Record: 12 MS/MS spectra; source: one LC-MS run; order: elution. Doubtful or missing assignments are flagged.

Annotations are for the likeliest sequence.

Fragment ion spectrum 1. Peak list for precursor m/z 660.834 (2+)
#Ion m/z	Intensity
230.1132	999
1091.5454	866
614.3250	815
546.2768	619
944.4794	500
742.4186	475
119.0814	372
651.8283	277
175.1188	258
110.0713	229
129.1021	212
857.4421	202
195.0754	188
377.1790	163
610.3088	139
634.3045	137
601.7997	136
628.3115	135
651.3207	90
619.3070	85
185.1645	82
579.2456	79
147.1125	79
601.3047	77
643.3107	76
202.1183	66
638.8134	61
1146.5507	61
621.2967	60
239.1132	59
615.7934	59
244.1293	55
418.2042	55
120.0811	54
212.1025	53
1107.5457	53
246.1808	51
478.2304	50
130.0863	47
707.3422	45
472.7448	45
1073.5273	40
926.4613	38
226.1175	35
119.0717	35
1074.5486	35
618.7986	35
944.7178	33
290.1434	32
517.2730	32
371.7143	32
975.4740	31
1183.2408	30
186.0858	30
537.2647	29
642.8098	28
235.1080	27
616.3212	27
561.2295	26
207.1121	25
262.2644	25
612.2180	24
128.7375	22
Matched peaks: 175.12 is y1, 290.14 is y2, 418.20 is y3, 517.27 is y4, 614.33 is y5, 742.42 is y6, 371.71 is y6²⁺, 857.44 is y7, 944.48 is y8, 472.74 is y8²⁺, 1091.55 is y9, 546.28 is y9²⁺, 610.31 is y10²⁺, 230.11 is b2, 377.18 is b3, 579.25 is b5, 707.34 is b6, 1146.55 is b10, 926.46 is y8-H2O, 1073.53 is y9-H2O, 537.26 is y9-H2O²⁺, 601.30 is y10-H2O²⁺, 601.80 is y10-NH3²⁺, 212.10 is b2-H2O, 561.23 is b5-H2O, 202.12 is a2, 651.83 is p-H2O²⁺, 207.11 is int FS-CO, 235.11 is int FS, 244.13 is int DK, 478.23 is int FSDK, 120.08 is imm F
Likeliest peptide: TQFSDKPVQDR, 0.99
Elemental formula: C56H89N17O20 | Monoisotopic mass: 1319.6470 Da | Bond coverage: 10 of 10 | Neutral mass: 1319.653 Da

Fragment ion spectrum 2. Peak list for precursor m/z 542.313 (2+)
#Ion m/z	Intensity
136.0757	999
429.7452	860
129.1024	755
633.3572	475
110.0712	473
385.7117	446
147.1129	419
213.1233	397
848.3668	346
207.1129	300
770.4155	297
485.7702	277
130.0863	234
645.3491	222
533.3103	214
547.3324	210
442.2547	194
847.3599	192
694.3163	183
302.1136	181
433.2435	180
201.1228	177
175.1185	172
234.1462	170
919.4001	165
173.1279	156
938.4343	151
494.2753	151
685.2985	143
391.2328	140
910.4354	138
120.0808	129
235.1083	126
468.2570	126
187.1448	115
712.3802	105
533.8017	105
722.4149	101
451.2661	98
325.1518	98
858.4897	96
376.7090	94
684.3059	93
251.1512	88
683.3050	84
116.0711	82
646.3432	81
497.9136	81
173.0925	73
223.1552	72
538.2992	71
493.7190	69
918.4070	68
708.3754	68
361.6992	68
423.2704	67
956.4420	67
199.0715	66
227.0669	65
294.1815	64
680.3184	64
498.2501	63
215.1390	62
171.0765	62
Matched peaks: 147.11 is y1, 234.15 is y2, 433.24 is y4, 633.36 is y6, 770.42 is y7, 385.71 is y7²⁺, 442.25 is y8²⁺, 485.77 is y9²⁺, 201.12 is b2, 451.27 is b4, 538.30 is b5, 722.41 is b7, 129.10 is y1-H2O, 130.09 is y1-NH3, 376.71 is y7-H2O²⁺, 173.13 is a2, 423.27 is a4, 533.31 is p-H2O²⁺, 533.80 is p-NH3²⁺, 110.07 is imm H
Likeliest peptide: LSLHSIAQSK, 0.99
Elemental formula: C47H82N14O15 | Monoisotopic mass: 1082.6084 Da | Bond coverage: 9 of 9 | Neutral mass: 1082.611 Da

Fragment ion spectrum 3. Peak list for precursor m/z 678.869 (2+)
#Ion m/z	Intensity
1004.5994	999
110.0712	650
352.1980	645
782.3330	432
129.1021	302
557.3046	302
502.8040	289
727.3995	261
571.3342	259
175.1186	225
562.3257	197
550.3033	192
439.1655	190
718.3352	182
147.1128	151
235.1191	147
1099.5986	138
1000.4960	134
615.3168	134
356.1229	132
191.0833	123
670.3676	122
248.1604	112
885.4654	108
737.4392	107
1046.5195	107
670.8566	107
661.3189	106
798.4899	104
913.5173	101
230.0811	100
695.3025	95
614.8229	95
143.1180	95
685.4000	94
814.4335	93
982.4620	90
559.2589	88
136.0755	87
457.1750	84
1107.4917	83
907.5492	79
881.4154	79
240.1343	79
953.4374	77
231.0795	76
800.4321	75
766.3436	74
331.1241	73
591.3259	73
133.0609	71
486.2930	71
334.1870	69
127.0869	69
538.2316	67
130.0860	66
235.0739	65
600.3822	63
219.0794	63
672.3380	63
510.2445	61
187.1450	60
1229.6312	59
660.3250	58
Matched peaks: 175.12 is y1, 557.30 is y5, 685.40 is y6, 798.49 is y7, 913.52 is y8, 1099.60 is y9, 550.30 is y9²⁺, 614.82 is y10²⁺, 559.26 is b4, 672.34 is b5, 800.43 is b6, 240.13 is b2-H2O, 670.37 is p-NH3²⁺
Likeliest peptide: KEWDLKPVADR, 0.99
Elemental formula: C61H97N17O18 | Monoisotopic mass: 1355.7197 Da | Bond coverage: 7 of 10 | Neutral mass: 1355.723 Da

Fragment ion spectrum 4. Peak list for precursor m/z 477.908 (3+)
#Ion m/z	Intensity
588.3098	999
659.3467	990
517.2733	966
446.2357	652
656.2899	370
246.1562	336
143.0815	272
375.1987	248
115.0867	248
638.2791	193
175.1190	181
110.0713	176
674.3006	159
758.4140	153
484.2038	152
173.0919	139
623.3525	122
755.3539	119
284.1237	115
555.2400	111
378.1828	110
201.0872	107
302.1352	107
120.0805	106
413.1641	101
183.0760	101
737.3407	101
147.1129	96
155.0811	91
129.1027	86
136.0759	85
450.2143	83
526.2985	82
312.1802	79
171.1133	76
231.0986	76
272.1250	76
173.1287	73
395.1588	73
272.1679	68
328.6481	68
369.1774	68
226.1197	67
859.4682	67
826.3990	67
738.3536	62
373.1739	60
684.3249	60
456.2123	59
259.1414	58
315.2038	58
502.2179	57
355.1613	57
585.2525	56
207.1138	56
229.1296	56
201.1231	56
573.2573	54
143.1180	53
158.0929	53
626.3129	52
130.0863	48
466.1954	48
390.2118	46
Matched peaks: 175.12 is y1, 246.16 is y2, 375.20 is y3, 446.24 is y4, 517.27 is y5, 259.14 is y5²⁺, 588.31 is y6, 659.35 is y7, 758.41 is y8, 859.47 is y9, 201.09 is b2, 302.14 is b3, 502.22 is b5, 573.26 is b6, 674.30 is b7, 158.09 is y1-NH3, 229.13 is y2-NH3, 183.08 is b2-H2O, 284.12 is b3-H2O, 413.16 is b4-H2O, 484.20 is b5-H2O, 555.24 is b6-H2O, 656.29 is b7-H2O, 755.35 is b8-H2O, 826.40 is b9-H2O, 173.09 is a2, 115.09 is int AA-CO, 143.08 is int AA, 143.12 is int VA-CO, 171.11 is int VA, 173.13 is int TV-CO, 201.12 is int TV, 231.10 is int TE, 272.13 is int EAA, 373.17 is int ATEA
Likeliest peptide: EATEAATVAAAAEAR, 0.99
Elemental formula: C58H98N18O24 | Monoisotopic mass: 1430.7001 Da | Bond coverage: 12 of 14 | Neutral mass: 1430.702 Da

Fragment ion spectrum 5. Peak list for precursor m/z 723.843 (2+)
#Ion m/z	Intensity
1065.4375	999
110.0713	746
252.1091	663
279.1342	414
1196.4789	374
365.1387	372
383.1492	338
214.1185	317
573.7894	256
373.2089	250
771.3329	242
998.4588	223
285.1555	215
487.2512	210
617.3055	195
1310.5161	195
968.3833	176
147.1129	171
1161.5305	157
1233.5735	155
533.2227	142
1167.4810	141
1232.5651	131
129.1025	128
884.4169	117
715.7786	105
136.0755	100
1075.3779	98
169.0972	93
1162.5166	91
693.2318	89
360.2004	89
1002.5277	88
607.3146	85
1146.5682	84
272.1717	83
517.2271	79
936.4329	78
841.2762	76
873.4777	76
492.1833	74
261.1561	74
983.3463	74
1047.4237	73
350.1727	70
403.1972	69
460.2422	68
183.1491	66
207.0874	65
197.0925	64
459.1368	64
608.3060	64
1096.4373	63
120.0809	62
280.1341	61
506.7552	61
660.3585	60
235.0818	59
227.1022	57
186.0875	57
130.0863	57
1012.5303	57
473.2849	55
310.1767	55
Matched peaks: 147.11 is y1, 310.18 is y2, 771.33 is y6, 884.42 is y7, 998.46 is y8, 1161.53 is y9, 1232.57 is y10, 214.12 is b2, 285.16 is b3, 129.10 is y1-H2O, 130.09 is y1-NH3, 197.09 is b2-NH3, 136.08 is imm Y, 1233.57 is y10 13C
Likeliest peptide: VNAYNISENMYK at M+1, 0.90
Elemental formula: C63H96N16O21S | Monoisotopic mass: 1444.6657 Da | Bond coverage: 7 of 11 | Neutral mass: 1445.671 Da (M+1 peak)
Further peaks fit a co-eluting peptide: HNMPPC[+45.9877]DFSPEK [z=2] - 252.11 is b2, 373.21 is y3, 383.15 is b3, 460.24 is y4, 841.28 is b7, 968.38 is y8, 1065.44 is y9, 1075.38 is b9, 1196.48 is y10, 1310.52 is y11

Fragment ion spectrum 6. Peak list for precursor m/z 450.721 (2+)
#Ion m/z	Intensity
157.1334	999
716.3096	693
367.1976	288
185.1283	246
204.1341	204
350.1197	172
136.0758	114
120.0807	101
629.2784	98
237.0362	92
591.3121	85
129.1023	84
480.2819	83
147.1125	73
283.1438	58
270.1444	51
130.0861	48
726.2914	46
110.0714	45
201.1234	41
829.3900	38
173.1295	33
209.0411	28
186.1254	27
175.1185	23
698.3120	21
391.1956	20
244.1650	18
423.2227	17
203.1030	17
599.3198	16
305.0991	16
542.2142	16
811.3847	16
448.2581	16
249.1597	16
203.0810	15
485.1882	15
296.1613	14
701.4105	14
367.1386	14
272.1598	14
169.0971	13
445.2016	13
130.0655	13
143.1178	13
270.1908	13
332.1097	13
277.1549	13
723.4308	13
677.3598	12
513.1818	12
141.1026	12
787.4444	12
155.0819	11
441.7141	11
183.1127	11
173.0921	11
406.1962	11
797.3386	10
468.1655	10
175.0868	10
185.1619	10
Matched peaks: 147.11 is y1, 204.13 is y2, 367.20 is y3, 480.28 is y4, 629.28 is y5, 716.31 is y6, 829.39 is y7, 185.13 is b2, 272.16 is b3, 129.10 is y1-H2O, 130.09 is y1-NH3, 186.13 is y2-H2O, 811.38 is y7-H2O, 406.20 is y7-H2O²⁺, 157.13 is a2, 244.17 is a3, 441.71 is p-H2O²⁺, 173.13 is int LS-CO, 183.11 is int LS-H2O, 201.12 is int LS, 209.04 is int SC[+45.9877]-CO, 237.04 is int SC[+45.9877], 249.16 is int LY-CO, 277.15 is int LY, 332.11 is int LSC[+45.9877]-H2O, 350.12 is int LSC[+45.9877], 513.18 is int SC[+45.9877]LY, 136.08 is imm Y
Likeliest peptide: ALSC[+45.9877]LYGK, 0.99
Elemental formula: C39H65N9O11S2 | Monoisotopic mass: 899.4245 Da | Bond coverage: 7 of 7 | Neutral mass: 899.427 Da

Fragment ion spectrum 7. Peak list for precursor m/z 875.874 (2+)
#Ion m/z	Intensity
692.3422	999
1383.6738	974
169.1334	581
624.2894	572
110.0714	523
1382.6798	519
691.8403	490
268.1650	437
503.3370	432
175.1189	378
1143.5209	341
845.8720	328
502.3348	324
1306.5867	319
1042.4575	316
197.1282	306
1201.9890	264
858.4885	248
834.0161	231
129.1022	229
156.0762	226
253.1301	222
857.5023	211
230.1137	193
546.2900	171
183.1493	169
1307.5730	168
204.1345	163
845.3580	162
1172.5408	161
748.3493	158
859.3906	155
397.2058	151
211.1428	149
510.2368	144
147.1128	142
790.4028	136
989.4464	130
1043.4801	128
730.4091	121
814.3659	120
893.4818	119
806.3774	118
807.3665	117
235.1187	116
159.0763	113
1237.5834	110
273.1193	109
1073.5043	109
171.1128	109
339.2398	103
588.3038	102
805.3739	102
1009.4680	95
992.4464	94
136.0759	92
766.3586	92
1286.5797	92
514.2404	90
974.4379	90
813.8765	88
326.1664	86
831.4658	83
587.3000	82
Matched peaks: 147.11 is y1, 204.13 is y2, 546.29 is y5, 730.41 is y7, 893.48 is y8, 1042.46 is y9, 1143.52 is y10, 1306.59 is y11, 129.10 is y1-H2O, 136.08 is imm Y
Likeliest peptide: GDSGQYTC[+45.9877]YAINEVGK, 0.90
Elemental formula: C73H111N19O27S2 | Monoisotopic mass: 1749.7338 Da | Bond coverage: 8 of 15 | Neutral mass: 1749.733 Da

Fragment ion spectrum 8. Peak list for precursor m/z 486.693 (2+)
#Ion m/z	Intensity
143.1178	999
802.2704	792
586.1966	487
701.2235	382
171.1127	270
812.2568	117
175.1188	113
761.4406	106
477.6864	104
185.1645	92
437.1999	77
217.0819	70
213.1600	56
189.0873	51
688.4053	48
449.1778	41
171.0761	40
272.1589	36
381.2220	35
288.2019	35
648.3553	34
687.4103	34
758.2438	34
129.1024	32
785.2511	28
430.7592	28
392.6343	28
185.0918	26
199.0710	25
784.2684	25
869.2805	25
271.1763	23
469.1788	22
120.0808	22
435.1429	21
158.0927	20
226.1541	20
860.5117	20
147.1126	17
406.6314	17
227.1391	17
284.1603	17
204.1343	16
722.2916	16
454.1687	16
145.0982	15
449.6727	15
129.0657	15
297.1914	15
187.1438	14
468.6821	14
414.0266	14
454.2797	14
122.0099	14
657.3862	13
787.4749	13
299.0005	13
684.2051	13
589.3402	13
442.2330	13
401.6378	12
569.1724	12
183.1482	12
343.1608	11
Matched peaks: 175.12 is y1, 288.20 is y2, 437.20 is y3, 586.20 is y4, 701.22 is y5, 802.27 is y6, 401.64 is y6²⁺, 171.11 is b2, 272.16 is b3, 158.09 is y1-NH3, 271.18 is y2-NH3, 569.17 is y4-NH3, 785.25 is y6-NH3, 392.63 is y6-H2O²⁺, 449.18 is y7-H2O²⁺, 143.12 is a2, 477.69 is p-H2O²⁺, 189.09 is int TD-CO, 199.07 is int TD-H2O, 217.08 is int TD, 299.00 is int C[+45.9877]C[+45.9877], 414.03 is int DC[+45.9877]C[+45.9877]
Likeliest peptide: GLTDC[+45.9877]C[+45.9877]LR, 0.99
Elemental formula: C36H65N11O12S4 | Monoisotopic mass: 971.3697 Da | Bond coverage: 6 of 7 | Neutral mass: 971.371 Da

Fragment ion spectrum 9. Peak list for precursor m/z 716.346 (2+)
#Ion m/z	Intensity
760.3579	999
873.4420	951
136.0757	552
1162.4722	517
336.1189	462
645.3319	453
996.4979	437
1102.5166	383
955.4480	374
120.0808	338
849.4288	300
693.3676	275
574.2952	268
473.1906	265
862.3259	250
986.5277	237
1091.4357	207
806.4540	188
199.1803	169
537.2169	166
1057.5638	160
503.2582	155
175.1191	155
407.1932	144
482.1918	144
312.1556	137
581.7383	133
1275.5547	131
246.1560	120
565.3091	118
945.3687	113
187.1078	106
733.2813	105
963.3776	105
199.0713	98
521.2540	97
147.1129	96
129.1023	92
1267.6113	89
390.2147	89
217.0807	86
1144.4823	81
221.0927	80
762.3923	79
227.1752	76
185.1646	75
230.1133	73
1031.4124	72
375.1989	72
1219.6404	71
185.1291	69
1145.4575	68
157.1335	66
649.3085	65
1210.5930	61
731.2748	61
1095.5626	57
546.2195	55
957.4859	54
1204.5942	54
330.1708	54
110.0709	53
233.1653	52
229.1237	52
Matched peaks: 175.12 is y1, 565.31 is y4, 693.37 is y5, 806.45 is y6, 955.45 is y7, 1102.52 is y8, 217.08 is b2, 1144.48 is b9, 199.07 is b2-H2O, 312.16 is b3-H2O, 120.08 is imm F, 136.08 is imm Y
Likeliest peptide: ESIFC[+45.9877]IQYNIR, 0.99
Elemental formula: C63H98N16O18S2 | Monoisotopic mass: 1430.6686 Da | Bond coverage: 8 of 10 | Neutral mass: 1430.677 Da
Further peaks fit a co-eluting peptide: YGDVFSLQMGWK [z=2] - 147.11 is y1, 221.09 is b2, 336.12 is b3, 390.21 is y3, 521.25 is y4, 649.31 is y5, 762.39 is y6, 849.43 is y7, 996.50 is y8, 1095.56 is y9, 1210.59 is y10, 1267.61 is y11

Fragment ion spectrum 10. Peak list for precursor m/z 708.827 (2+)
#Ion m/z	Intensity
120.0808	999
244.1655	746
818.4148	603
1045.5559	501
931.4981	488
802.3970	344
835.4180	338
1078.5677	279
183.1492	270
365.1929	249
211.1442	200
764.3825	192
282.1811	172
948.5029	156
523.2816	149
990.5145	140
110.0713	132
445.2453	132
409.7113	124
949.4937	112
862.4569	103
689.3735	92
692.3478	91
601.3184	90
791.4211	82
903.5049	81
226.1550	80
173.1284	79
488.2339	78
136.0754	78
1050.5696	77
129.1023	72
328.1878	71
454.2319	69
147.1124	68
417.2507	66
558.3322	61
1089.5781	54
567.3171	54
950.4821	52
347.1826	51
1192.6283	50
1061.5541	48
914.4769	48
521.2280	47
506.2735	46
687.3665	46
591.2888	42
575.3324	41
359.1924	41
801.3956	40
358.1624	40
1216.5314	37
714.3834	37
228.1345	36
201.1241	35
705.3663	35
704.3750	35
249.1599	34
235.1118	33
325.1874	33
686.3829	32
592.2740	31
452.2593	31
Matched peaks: 1216.53 is y10, 201.12 is b2, 173.13 is a2
Likeliest peptide: TVTDM[+15.9949]LMTIC[+45.9877]AR, 0.35; or TVTDMLM[+15.9949]TIC[+45.9877]AR, 0.25
Same sequence; the site is what is uncertain.
Neutral mass: 1415.639 Da

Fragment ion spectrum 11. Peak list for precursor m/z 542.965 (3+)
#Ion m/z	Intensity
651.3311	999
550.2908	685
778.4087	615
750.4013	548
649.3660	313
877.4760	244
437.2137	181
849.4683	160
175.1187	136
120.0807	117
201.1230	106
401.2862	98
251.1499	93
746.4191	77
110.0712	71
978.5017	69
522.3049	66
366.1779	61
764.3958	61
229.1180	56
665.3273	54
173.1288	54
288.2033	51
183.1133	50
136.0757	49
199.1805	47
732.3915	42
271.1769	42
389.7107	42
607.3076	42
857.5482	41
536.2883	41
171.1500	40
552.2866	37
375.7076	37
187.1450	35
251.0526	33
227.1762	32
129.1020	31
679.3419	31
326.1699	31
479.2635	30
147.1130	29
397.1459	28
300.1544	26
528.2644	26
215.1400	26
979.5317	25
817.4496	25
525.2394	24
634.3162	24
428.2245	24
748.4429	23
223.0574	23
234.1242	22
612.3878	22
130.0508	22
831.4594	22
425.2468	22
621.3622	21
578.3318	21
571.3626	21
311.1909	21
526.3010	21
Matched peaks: 175.12 is y1, 288.20 is y2, 401.29 is y3, 651.33 is y5, 326.17 is y5²⁺, 750.40 is y6, 375.71 is y6²⁺, 849.47 is y7, 978.50 is y8, 251.15 is b2, 366.18 is b3, 437.21 is b4, 649.37 is b6, 778.41 is b7, 389.71 is b7²⁺, 877.48 is b8, 271.18 is y2-NH3, 732.39 is y6-H2O, 831.46 is y7-H2O, 173.13 is int VT-CO, 183.11 is int VT-H2O, 199.18 is int LL-CO, 201.12 is int VT, 223.06 is int TC[+45.9877]-CO, 227.18 is int LL, 229.12 is int VE, 251.05 is int TC[+45.9877], 300.15 is int DAI, 110.07 is imm H
Likeliest peptide: LHDAIVEVVTC[+45.9877]LLR, 0.99
Elemental formula: C71H123N19O20S2 | Monoisotopic mass: 1625.8633 Da | Bond coverage: 10 of 13 | Neutral mass: 1625.873 Da

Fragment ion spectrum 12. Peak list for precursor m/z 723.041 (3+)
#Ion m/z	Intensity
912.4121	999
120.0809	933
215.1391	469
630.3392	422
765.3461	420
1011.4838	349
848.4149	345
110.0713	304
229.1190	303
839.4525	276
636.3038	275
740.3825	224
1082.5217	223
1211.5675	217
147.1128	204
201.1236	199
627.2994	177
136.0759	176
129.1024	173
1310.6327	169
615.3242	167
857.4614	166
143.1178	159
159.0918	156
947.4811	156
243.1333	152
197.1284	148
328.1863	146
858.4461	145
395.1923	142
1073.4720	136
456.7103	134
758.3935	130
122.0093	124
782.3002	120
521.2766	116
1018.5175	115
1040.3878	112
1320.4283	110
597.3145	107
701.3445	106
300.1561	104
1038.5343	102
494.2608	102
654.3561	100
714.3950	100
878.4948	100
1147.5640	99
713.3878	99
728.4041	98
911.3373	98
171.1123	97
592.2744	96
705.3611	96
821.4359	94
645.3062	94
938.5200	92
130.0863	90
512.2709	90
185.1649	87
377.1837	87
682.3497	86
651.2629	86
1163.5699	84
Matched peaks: 147.11 is y1, 521.28 is y4, 636.30 is y5, 765.35 is y6, 912.41 is y7, 456.71 is y7²⁺, 1011.48 is y8, 1082.52 is y9, 1211.57 is y10, 1310.63 is y11, 705.36 is y12²⁺, 243.13 is b2, 645.31 is b6, 758.39 is b7, 857.46 is b8, 129.10 is y1-H2O, 130.09 is y1-NH3, 701.34 is y6-CH4SO, 848.41 is y7-CH4SO, 947.48 is y8-CH4SO, 1018.52 is y9-CH4SO, 1147.56 is y10-CH4SO, 512.27 is b5-H2O, 627.30 is b6-H2O, 740.38 is b7-H2O, 839.45 is b8-H2O, 938.52 is b9-H2O, 215.14 is a2, 143.12 is int AV-CO, 171.11 is int AV, 201.12 is int LS, 229.12 is int DL, 300.16 is int VEA, 328.19 is int VDL, 120.08 is imm F
Likeliest peptide: ELSTVDLVVEAVFEDM[+15.9949]NLK, 0.90
Elemental formula: C95H155N21O34S | Monoisotopic mass: 2166.0766 Da | Bond coverage: 12 of 18 | Neutral mass: 2166.101 Da

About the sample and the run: Sample organism: Rattus norvegicus. The sample: strain: BXH6 recombinant inbred; material: liver; genotype: Tuft1 nonsense mutant. The proteins were cleaved with trypsin. The peptide ions were fragmented by HCD; the mass spectrometer was Orbitrap Exploris 480.